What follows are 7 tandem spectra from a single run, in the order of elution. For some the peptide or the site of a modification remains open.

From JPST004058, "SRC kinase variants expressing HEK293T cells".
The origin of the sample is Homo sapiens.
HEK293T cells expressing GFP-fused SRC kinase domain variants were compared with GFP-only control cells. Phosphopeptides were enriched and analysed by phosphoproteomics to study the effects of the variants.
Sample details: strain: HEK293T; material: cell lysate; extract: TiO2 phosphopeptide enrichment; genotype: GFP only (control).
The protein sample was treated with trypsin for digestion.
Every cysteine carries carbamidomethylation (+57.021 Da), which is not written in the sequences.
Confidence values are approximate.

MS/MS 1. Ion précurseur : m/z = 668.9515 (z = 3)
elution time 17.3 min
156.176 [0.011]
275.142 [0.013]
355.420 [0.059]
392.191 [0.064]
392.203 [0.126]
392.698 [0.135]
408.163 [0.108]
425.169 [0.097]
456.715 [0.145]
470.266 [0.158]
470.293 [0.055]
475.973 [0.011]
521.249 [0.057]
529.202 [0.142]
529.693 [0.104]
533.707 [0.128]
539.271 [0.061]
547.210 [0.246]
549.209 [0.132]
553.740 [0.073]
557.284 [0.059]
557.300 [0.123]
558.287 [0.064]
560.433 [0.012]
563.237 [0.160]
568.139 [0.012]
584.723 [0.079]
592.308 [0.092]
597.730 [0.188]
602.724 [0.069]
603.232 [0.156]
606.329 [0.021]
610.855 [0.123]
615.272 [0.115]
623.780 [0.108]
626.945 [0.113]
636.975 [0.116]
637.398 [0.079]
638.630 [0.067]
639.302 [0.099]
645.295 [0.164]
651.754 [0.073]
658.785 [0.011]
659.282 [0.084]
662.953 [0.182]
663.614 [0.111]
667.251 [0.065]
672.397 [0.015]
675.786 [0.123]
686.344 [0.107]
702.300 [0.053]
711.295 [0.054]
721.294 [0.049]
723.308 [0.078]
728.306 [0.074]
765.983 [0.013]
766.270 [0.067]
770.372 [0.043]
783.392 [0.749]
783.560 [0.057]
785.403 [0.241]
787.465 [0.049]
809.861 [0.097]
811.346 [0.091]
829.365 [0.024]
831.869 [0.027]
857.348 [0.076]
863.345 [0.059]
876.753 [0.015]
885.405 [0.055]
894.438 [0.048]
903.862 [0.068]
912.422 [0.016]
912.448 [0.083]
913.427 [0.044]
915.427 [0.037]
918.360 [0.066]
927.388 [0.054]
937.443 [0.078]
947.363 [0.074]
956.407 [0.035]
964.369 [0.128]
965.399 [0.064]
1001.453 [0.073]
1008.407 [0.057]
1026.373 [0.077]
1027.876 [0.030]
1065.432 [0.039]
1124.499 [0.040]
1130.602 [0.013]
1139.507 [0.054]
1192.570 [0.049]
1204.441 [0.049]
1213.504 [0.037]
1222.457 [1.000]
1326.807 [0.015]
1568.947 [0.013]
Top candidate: TPS(+79.97)PKEEDEEPESPPEK
ID confidence: 70%
Also possible: T(+79.97)PSPKEEDEEPESPPEK, 25%
Too few site-determining ions to place the modification firmly.
Organism: Homo sapiens
Observed mass: 2003.833 Da
Peak annotations under the best match: b10 1222.457; y7 783.392; b9++ 547.210; precursor-H2O+++ 662.953; y4 470.266; y8++ 456.715; b8 964.369; y7++ 392.203; y5 557.300; b12-H3PO4++ 675.786; y6 686.344; b7++ 425.169; b11-NH3++ 651.754; b10-H2O++ 602.724; y15++ 903.862; y9++ 521.249; b10-H2O 1204.441; y8-H2O 894.438; y8 912.422

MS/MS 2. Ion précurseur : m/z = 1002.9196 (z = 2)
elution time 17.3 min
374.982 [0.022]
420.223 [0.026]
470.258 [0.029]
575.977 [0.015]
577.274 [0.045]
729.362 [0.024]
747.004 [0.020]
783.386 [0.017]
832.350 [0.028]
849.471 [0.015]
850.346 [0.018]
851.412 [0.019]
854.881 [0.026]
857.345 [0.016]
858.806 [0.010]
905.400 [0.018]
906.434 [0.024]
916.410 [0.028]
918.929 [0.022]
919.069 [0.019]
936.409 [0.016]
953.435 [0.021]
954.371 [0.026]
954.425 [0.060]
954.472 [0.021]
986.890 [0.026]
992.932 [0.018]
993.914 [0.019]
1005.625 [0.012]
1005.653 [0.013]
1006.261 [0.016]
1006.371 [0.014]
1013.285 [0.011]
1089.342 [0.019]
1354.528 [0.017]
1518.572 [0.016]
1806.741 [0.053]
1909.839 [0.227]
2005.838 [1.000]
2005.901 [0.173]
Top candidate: TPS(+79.97)PKEEDEEPESPPEK
ID confidence: 50%
Also possible: TPSPKEEDEEPES(+79.97)PPEK, 5%; other, 45%
Too few site-determining ions to place the modification firmly.
Observed mass: 2003.825 Da
Peak annotations under the best match: y15 1806.741; y4 470.258; y15-H3PO4++ 854.881; precursor-H2O++ 993.914; y7 783.386; b13-NH3 1518.572

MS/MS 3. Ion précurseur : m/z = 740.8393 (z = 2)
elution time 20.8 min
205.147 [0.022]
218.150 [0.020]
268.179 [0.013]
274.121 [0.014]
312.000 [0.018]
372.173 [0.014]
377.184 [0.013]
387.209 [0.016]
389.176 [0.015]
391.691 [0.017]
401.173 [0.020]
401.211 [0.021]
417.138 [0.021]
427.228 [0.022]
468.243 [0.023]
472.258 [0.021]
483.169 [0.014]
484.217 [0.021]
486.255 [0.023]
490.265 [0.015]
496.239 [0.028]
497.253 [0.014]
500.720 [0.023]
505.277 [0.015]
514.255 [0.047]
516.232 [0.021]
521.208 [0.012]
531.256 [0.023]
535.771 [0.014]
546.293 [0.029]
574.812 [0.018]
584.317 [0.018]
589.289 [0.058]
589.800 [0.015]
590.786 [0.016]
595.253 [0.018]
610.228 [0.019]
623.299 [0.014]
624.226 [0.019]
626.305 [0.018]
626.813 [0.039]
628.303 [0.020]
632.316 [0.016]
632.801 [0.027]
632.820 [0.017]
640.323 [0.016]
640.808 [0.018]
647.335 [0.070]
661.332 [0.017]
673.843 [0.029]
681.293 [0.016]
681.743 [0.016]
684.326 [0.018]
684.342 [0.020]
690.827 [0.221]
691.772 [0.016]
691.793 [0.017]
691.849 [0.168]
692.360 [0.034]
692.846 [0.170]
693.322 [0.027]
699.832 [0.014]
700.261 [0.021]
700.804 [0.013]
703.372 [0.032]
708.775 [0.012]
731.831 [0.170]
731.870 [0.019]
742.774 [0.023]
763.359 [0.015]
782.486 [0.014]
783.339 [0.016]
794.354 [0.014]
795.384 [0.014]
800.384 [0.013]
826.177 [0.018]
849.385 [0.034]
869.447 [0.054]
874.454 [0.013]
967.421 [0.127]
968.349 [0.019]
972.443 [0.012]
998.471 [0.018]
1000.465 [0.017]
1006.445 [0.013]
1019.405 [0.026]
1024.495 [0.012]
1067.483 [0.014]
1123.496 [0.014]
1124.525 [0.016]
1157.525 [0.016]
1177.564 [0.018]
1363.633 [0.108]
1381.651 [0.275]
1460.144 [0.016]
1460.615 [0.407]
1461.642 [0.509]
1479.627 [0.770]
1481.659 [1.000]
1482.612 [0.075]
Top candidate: ESSPIPS(+79.97)PTSDRK
ID confidence: 55%
Also possible: ESSPIPSPT(+79.97)SDRK, 20%; ESSPIPSPTS(+79.97)DRK, 10%
Too few site-determining ions to place the modification firmly.
Organism: Homo sapiens
Observed mass: 1479.664 Da
Peak annotations under the best match: precursor-H2O++ 731.831; precursor-H3PO4++ 691.849; y8 967.421; y10++ 589.289; y8-H3PO4 869.447; b5 514.255; y6 703.372; b5-H2O 496.239; y11++ 632.801; a5 486.255; y3-NH3 401.211; y8++ 484.217; b4 401.173; y10 1177.564; y4 505.277

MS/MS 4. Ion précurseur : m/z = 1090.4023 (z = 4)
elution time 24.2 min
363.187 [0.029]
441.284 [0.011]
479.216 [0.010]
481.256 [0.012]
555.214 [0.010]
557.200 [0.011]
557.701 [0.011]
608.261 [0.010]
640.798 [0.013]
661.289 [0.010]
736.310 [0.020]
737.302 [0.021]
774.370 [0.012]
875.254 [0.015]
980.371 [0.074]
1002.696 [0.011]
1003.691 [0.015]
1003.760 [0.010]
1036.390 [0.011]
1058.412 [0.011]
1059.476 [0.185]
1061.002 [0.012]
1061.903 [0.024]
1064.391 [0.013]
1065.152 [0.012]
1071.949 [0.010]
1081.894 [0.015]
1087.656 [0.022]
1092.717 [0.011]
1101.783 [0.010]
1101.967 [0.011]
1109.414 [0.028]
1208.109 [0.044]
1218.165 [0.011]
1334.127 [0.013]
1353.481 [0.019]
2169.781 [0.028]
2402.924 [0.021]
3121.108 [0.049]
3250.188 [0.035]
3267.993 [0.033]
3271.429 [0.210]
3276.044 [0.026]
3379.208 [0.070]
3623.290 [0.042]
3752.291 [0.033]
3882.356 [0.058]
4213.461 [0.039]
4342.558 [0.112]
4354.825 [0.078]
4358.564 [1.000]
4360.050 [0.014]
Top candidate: KDDSQSLADDS(+79.97)GKEEEDAECIDDDEEDEEDEEEDSEK
ID confidence: 85%
Also possible: other, 15%
Molecular formula: C164H249N42O93PS
Precursor error: +6.8 ppm
Bond coverage: 11 of 36
Organism: Homo sapiens
Observed mass: 4357.580 Da
Peak annotations: precursor 4358.564; y8 980.371; b29 3379.208; b27 3121.108; b31 3623.290; y36-NH3 4213.461; b28 3250.188; b32 3752.291; y3 363.187; y9 1109.414; b21 2402.924; y6 736.310; y11 1353.481; y34+++ 1334.127; b7 774.370; b10-NH3 1058.412; b26+++ 1002.696; y9++ 555.214; b6 661.289

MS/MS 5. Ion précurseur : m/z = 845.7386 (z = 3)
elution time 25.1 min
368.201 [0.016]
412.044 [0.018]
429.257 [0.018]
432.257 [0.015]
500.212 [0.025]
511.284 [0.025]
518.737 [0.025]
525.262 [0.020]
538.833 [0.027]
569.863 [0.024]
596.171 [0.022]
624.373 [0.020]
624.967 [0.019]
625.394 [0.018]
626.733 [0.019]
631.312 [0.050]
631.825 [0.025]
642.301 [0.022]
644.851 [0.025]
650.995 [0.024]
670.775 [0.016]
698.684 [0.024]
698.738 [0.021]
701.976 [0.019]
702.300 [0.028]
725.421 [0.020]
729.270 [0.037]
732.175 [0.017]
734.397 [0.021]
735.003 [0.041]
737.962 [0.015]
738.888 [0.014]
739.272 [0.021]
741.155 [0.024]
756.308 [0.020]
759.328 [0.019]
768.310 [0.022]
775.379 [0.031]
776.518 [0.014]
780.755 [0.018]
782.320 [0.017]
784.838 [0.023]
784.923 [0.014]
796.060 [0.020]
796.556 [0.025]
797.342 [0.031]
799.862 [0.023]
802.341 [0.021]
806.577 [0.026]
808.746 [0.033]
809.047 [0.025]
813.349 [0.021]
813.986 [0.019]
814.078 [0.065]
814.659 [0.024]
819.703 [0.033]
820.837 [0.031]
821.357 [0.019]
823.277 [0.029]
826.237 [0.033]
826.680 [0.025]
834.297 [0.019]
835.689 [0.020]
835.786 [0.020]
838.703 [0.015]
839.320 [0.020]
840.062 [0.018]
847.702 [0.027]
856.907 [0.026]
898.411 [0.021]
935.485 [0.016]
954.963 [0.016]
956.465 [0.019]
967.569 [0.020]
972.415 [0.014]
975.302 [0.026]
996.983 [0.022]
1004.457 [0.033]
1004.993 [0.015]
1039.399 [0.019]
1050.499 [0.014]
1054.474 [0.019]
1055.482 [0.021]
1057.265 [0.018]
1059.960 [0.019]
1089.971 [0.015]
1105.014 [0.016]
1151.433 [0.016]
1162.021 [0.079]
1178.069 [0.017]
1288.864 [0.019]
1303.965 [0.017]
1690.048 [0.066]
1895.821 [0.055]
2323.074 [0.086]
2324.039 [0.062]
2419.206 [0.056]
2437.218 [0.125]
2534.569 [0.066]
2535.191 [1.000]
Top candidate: LVNTTIT(+79.97)PEPEPKPQPNS(+79.97)REK
ID confidence: 85%
Also possible: other, 15%
Molecular formula: C103H173N29O41P2
Precursor error: +4.8 ppm
Bond coverage: 5 of 20
Organism: Homo sapiens
Observed mass: 2534.194 Da
Peak annotations: precursor 2535.191; y19 2323.074; y19++ 1162.021; y14++ 856.907; b5-H2O 511.284; y13-NH3++ 799.862; y15-H3PO4++ 898.411; b7-H3PO4 725.421; b6-H2O 624.373; y17++ 1054.474; precursor-NH3+++ 840.062; y16-H3PO4++ 954.963; y18++ 1105.014; y3 432.257

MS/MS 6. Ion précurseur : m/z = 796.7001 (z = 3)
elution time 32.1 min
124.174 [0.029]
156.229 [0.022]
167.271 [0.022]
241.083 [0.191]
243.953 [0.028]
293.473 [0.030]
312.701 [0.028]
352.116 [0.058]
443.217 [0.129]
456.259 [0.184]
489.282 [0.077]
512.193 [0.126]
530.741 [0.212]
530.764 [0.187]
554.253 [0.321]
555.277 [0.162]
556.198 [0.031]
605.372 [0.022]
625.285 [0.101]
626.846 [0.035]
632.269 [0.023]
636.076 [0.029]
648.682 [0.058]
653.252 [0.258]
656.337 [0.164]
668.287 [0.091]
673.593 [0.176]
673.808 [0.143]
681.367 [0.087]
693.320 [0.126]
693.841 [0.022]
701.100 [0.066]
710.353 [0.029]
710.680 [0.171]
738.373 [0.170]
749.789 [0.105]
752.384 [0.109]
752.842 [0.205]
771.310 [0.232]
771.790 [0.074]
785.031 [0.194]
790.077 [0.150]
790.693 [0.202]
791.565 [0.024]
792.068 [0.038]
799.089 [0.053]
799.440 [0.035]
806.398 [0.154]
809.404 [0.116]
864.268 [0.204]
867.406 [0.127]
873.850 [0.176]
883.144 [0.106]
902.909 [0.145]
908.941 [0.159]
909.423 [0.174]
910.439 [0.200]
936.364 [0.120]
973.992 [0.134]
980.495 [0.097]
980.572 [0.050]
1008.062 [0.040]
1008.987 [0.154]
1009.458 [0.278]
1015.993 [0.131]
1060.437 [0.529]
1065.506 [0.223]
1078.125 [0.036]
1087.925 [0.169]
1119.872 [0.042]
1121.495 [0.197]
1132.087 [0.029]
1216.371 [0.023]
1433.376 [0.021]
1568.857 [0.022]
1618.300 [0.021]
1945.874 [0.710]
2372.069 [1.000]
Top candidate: EELAEAEIIKDSPDS(+79.97)PEPPNK
ID confidence: 90%
Also possible: none in contention
Molecular formula: C99H159N24O42P
Precursor error: +0.1 ppm
Bond coverage: 6 of 20
Organism: Homo sapiens
Observed mass: 2387.078 Da
Peak annotations: y17 1945.874; y9 1060.437; b5-H2O 554.253; y19++ 1065.506; precursor-H2O+++ 790.693; b20++ 1121.495; b2-H2O 241.083; b16++ 902.909; b4 443.217; b8-H2O 867.406; b6-H2O 625.285; b9-H2O 980.495; y6 681.367

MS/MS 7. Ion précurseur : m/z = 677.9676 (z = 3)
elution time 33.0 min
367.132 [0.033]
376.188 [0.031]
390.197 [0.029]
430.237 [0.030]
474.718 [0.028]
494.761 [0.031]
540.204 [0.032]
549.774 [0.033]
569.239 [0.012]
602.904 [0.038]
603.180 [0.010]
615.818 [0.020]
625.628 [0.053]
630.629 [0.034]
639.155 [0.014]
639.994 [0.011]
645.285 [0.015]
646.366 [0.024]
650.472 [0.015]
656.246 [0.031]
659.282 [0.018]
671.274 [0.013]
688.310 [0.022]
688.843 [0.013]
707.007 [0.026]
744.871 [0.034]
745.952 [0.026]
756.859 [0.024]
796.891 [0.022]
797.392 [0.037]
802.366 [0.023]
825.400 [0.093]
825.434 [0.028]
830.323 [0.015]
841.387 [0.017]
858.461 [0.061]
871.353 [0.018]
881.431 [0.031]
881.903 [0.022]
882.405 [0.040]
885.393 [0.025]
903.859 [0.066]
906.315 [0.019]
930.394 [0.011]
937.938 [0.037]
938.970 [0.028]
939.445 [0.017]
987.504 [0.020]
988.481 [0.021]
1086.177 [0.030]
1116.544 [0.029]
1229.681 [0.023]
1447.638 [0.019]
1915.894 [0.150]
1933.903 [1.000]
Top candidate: S(+79.97)SQGSEFLEEPDKLEEK
ID confidence: 50%
Also possible: SS(+79.97)QGSEFLEEPDKLEEK, 35%
Too few site-determining ions to place the modification firmly.
Organism: Homo sapiens
Observed mass: 2030.881 Da
Peak annotations under the best match: y14++ 825.400; y7 858.461; y13++ 13C 797.392; y12-NH3++ 744.871; y9-H2O++ 549.774; y9 1116.544; y5 646.366; y13++ 796.891; y8 987.504; b6-NH3 639.155; y11++ 688.843